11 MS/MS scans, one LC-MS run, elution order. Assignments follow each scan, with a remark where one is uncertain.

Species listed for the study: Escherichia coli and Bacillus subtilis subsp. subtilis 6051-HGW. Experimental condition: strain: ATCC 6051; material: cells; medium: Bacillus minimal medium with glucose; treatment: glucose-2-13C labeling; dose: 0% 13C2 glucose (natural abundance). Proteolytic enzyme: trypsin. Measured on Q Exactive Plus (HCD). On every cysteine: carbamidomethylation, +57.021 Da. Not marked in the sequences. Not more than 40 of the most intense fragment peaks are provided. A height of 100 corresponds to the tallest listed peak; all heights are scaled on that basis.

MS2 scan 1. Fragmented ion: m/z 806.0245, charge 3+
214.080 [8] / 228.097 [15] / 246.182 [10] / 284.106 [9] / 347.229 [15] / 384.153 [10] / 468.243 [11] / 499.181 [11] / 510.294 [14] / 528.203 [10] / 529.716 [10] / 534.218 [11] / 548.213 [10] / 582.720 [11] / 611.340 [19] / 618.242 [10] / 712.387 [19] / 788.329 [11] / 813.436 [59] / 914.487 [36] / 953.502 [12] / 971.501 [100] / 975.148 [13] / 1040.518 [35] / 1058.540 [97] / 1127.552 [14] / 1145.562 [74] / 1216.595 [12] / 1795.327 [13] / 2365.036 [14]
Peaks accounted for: [(246.182, "y2 +VK"), (347.229, "y3 +T"), (510.294, "y4 +Y"), (611.340, "y5 +T"), (712.387, "y6 +T"), (813.436, "y7 +T"), (914.487, "y8 +T"), (971.501, "y9 +G"), (1058.540, "y10 +S"), (1145.562, "y11 +S"), (1216.595, "y12 +A"), (953.502, "y9-18"), (1040.518, "y10-18"), (1127.552, "y11-18"), (228.097, "b3-18")]
Interpretation: ASSGSSSSSSSSSNASSGTTTTYTVK
Match probability: 0.90
Source protein: Peptidoglycan endopeptidase LytF (lytF, O07532)
Location: 287-312
Organism: Bacillus subtilis
Order not shown by the fragments: A1-N14, V25-K26

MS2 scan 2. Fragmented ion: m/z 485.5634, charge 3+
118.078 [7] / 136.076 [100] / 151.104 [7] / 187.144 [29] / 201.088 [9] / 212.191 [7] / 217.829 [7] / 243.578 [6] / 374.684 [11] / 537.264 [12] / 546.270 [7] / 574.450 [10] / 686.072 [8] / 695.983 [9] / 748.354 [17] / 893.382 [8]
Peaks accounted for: [(748.354, "y6"), (374.684, "y6^2"), (546.270, "y9^2 +ETL"), (201.088, "b2 +EA"), (537.264, "y9-18^2"), (136.076, "imm. Y")]
Interpretation: EAYETLSDDQKR
Match probability: 0.90
Source protein: Chaperone protein DnaJ (dnaJ, P17631)
Location: 51-62
Organism: Bacillus subtilis
Order not shown by the fragments: E1-A2, E4-L6, S7-R12

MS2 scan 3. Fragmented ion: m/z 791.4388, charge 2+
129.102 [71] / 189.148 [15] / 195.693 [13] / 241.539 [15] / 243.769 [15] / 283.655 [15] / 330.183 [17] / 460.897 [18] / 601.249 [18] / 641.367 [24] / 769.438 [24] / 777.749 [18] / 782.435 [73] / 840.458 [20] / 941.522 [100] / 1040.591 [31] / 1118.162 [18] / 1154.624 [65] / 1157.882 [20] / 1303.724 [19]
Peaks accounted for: [(769.438, "y8"), (840.458, "y9 +A"), (1040.591, "y11 +VT"), (1154.624, "y12 +N"), (641.367, "b6"), (941.522, "b10"), (782.435, "precursor-18^2")]
Interpretation: EGLKNVTAGANPVGVR
Match probability: 0.90
Order not shown by the fragments: E1-K4, G9-A10, N11-R16

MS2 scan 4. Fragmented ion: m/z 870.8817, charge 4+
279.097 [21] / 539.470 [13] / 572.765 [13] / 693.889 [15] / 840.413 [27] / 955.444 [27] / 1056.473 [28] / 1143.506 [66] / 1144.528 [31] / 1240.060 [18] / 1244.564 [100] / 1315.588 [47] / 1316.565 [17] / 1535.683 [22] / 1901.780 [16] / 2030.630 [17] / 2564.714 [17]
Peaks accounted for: [(840.413, "y7"), (955.444, "y8 +D"), (1056.473, "y9 +T"), (1143.506, "y10 +S"), (1244.564, "y11 +T"), (1315.588, "y12 +A"), (1535.683, "y14 +GY"), (1240.060, "y22^2"), (279.097, "int(YD)")]
Interpretation: STYDSNGNYVTKEEDELGYATSTDYDETGKK
Match probability: 0.90
Source protein: tRNA nuclease WapA (wapA, Q07833)
Location: 1612-1642
Organism: Bacillus subtilis
Order not shown by the fragments: S1-Y9, V10-L17, G18-Y19, Y25-K31

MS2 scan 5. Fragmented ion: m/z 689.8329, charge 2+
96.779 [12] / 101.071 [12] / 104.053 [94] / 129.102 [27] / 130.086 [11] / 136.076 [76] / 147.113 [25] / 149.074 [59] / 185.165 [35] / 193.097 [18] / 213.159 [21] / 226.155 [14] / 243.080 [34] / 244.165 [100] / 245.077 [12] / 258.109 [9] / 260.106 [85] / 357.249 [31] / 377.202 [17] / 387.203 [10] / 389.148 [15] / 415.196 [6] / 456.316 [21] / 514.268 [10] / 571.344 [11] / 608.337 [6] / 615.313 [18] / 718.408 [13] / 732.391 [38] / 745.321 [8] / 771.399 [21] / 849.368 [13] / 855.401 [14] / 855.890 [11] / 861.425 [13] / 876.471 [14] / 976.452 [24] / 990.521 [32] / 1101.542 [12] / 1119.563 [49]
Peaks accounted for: [(147.113, "y1 +K"), (244.165, "y2 +P"), (357.249, "y3 +L"), (456.316, "y4 +V"), (571.344, "y5 +D"), (718.408, "y6 +F"), (876.471, "y8 +GT"), (990.521, "y9 +N"), (1119.563, "y10 +E"), (260.106, "b2 +MQ"), (389.148, "b3 +E"), (129.102, "y1-18"), (130.086, "y1-17"), (226.155, "y2-18"), (615.313, "y11-18^2"), (243.080, "b2-17"), (258.109, "int(QE)"), (101.071, "imm. Q"), (104.053, "imm. M")]
Interpretation: MQENGTFDVLPK
Match probability: 0.90
Source protein: Small ribosomal subunit protein uS2 (rpsB, P21464)
Location: 120-131
Organism: Bacillus subtilis
Order not shown by the fragments: M1-Q2, G5-T6
Looks chimeric with: LVGSPPGYVGYDEGGQLTEK, charge 3, m/z 689.34; its peaks: b2 213.159, y3 377.202, b7 608.337, y7 732.391, b8 771.399, y8 861.425, y9 976.452

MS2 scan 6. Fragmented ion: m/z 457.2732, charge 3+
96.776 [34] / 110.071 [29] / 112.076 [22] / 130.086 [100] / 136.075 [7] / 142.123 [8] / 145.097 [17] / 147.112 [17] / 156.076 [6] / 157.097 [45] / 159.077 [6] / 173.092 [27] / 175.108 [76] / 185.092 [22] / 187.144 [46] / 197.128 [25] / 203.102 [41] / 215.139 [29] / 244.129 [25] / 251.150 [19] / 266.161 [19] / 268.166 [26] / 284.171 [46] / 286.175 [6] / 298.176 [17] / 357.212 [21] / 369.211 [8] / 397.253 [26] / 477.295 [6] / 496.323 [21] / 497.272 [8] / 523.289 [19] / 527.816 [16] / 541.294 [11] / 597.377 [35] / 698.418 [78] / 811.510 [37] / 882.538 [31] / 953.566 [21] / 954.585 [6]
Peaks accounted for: [(147.112, "y1 +K"), (284.171, "y2 +H"), (397.253, "y3 +L"), (496.323, "y4 +V"), (597.377, "y5 +T"), (698.418, "y6 +T"), (811.510, "y7 +I"), (882.538, "y8 +A"), (953.566, "y9 +A"), (477.295, "y9^2"), (527.816, "y10^2 +T"), (203.102, "b2 +TT"), (130.086, "y1-17"), (266.161, "y2-18"), (185.092, "b2-18"), (298.176, "b3-18"), (541.294, "b6-18"), (175.108, "a2"), (145.097, "int(TA-28)"), (173.092, "int(TA)"), (187.144, "int(TL-28)"), (197.128, "int(TL-18)"), (215.139, "int(TL)"), (244.129, "int(TAA)"), (251.150, "int(LH)"), (268.166, "int(LTA-18)"), (286.175, "int(LTA)"), (357.212, "int(LTAA)"), (110.071, "imm. H")]
Interpretation: TTLTAAITTVLHK
Match probability: 0.99
Source protein: Elongation factor Tu (tuf, P33166)
Location: 26-38
Organism: Bacillus subtilis
Order not shown by the fragments: none

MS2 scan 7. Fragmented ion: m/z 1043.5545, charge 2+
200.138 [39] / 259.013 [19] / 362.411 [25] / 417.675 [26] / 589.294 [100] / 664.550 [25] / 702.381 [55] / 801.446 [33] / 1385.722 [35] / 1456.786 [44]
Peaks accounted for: [(589.294, "y7"), (702.381, "y8 +I"), (801.446, "y9 +V"), (1385.722, "y15"), (1456.786, "y16 +A"), (200.138, "a2")]
Interpretation: NISTTIAEGEVVAVIGPSGSGK
Match probability: 0.60
Close rivals: other (0.40)

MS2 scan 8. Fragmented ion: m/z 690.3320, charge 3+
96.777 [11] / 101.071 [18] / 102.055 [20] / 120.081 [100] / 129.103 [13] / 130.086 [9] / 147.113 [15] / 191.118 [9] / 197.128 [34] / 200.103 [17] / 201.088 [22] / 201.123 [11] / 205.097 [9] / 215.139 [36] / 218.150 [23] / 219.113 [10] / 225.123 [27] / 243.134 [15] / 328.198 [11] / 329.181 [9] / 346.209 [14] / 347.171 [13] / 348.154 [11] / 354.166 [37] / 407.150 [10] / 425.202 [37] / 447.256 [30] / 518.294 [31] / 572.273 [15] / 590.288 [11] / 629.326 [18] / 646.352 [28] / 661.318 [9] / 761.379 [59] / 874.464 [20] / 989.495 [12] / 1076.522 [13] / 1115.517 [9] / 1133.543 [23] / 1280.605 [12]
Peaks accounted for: [(147.113, "y1 +K"), (218.150, "y2 +A"), (346.209, "y3 +Q"), (447.256, "y4 +T"), (518.294, "y5 +A"), (646.352, "y6 +Q"), (761.379, "y7 +D"), (874.464, "y8 +L"), (989.495, "y9 +D"), (1076.522, "y10 +S"), (1133.543, "y11 +G"), (1280.605, "y12 +F"), (243.134, "b2 +EL"), (590.288, "b5 +EAF"), (661.318, "b6 +A"), (129.103, "y1-18"), (130.086, "y1-17"), (201.123, "y2-17"), (328.198, "y3-18"), (329.181, "y3-17"), (629.326, "y6-17"), (225.123, "b2-18"), (354.166, "b3-18"), (425.202, "b4-18"), (572.273, "b5-18"), (102.055, "a1"), (215.139, "a2"), (191.118, "int(AF-28)"), (200.103, "int(AQ)"), (201.088, "int(EA)"), (205.097, "int(FG)"), (219.113, "int(AF)"), (347.171, "int(FAQ)"), (348.154, "int(EAF)"), (101.071, "imm. Q"), (120.081, "imm. F")]
Interpretation: ELEAFAQFGSDLDQATQAK
Match probability: 0.99
Source protein: ATP synthase subunit alpha (atpA, P37808)
Location: 391-409
Organism: Bacillus subtilis
Order not shown by the fragments: E1-L2, E3-F5

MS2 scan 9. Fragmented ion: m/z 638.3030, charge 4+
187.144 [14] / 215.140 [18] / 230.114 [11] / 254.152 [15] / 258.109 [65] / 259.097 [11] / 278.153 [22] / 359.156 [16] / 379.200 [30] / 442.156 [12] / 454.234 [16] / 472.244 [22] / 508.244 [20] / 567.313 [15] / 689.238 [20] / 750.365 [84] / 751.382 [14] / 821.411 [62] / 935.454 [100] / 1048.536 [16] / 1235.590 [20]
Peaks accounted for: [(278.153, "y2 +MK"), (379.200, "y3 +T"), (508.244, "y4 +E"), (750.365, "y6 +LE"), (821.411, "y7 +A"), (935.454, "y8 +N"), (1048.536, "y9 +L"), (258.109, "b3 +GAE"), (472.244, "b5 +IT"), (454.234, "b5-18"), (567.313, "b6-18"), (230.114, "a3"), (187.144, "int(IT-28)"), (215.140, "int(IT)")]
Interpretation: GAEITISASGADENDALNALEETMK
Match probability: 0.90
Source protein: Phosphocarrier protein HPr (ptsH, P08877)
Location: 58-82
Organism: Bacillus subtilis
Order not shown by the fragments: G1-E3, I4-T5, I6-A16, L20-E21, M24-K25

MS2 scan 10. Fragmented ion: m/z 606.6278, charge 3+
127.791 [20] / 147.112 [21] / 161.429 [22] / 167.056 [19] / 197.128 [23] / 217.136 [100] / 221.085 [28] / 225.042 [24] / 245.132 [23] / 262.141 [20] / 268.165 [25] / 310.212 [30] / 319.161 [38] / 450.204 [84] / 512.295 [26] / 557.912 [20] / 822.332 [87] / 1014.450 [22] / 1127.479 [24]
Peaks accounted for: [(147.112, "y1 +K"), (262.141, "y2 +D"), (319.161, "y3 +G"), (450.204, "y4 +M"), (822.332, "y7 +DQE"), (245.132, "b2 +MI"), (512.295, "b5 +APV"), (217.136, "a2"), (197.128, "int(PV)"), (268.165, "int(APV)"), (310.212, "int(PVL)")]
Interpretation: MIAPVLEELDQEMGDK
Match probability: 0.90
Source protein: Thioredoxin (trxA, P14949)
Location: 34-49
Organism: Bacillus subtilis
Order not shown by the fragments: M1-I2, A3-V5, L6-L9, D10-E12

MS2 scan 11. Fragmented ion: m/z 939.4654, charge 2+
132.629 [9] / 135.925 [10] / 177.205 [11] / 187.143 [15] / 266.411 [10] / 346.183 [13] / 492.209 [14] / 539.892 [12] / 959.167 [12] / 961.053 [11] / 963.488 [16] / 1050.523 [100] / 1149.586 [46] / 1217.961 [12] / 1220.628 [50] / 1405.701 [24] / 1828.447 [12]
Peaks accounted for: [(346.183, "y3 +GNR"), (963.488, "y8"), (1050.523, "y9 +S"), (1149.586, "y10 +V"), (1220.628, "y11 +A"), (1405.701, "y13 +GQ"), (187.143, "a2")]
Interpretation: TLEEGQAVSFEIVEGNR
Match probability: 0.90
Source protein: Cold shock protein CspB (cspB, P32081)
Location: 40-56
Organism: Bacillus subtilis
Order not shown by the fragments: T1-E4, G5-Q6, F10-E14, G15-R17